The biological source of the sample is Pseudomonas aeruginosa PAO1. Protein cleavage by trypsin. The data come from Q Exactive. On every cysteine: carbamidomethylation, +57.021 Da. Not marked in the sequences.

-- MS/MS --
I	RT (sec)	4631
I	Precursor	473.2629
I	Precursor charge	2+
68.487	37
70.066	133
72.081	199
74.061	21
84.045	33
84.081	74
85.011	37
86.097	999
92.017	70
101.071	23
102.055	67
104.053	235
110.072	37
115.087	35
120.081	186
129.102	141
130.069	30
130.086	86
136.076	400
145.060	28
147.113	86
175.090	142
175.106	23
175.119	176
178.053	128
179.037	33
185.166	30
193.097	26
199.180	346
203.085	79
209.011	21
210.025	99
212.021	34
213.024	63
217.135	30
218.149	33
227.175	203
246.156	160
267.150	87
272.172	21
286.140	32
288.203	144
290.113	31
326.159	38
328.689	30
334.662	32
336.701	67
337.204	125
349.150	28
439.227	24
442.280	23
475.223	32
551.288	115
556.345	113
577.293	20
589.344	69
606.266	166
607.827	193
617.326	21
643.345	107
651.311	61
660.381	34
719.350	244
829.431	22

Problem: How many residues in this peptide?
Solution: Its length is 8 residues.

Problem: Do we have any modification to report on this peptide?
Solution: Modifications to report: none.

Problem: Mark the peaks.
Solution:
m/z 175.12: y1+ +R
m/z 246.16: y2+ +A
m/z 475.22: y4+ +ND
m/z 606.27: y5+ +M
m/z 719.35: y6+ +L
m/z 227.18: b2+ +LL
m/z 199.18: a2+
m/z 86.10: immonium L/I
m/z 104.05: immonium M

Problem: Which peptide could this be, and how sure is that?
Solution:
#1 LLLMNDAR - 95%

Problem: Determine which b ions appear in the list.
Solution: b2.

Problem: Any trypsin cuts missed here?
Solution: No missed sites.

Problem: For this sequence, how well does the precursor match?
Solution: -0.1 ppm, based on a calculated m/z of 473.2629.